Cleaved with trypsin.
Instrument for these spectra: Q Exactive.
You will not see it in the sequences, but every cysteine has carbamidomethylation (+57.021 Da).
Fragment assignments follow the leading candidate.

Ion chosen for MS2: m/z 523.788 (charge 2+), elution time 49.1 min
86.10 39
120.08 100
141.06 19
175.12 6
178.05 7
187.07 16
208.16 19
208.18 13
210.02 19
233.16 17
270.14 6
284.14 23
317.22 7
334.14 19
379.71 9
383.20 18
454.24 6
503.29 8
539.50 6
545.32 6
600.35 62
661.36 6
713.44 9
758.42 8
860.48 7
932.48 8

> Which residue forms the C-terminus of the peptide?
Lysine, i.e. K.

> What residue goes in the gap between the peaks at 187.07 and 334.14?
Taking the difference yields 147.07, in agreement with phenylalanine (F), residue mass 147.07.

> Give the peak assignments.
317.22: y3 +VAK
503.29: y4 +W
600.35: y5 +P
713.44: y6 +L
187.07: b2 +AD
334.14: b3 +F
284.14: int. PW
383.20: int. PWV
454.24: int. PWVA
86.10: immonium L/I
120.08: immonium F

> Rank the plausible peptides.
  ADFLPWVAK (prob. 99%)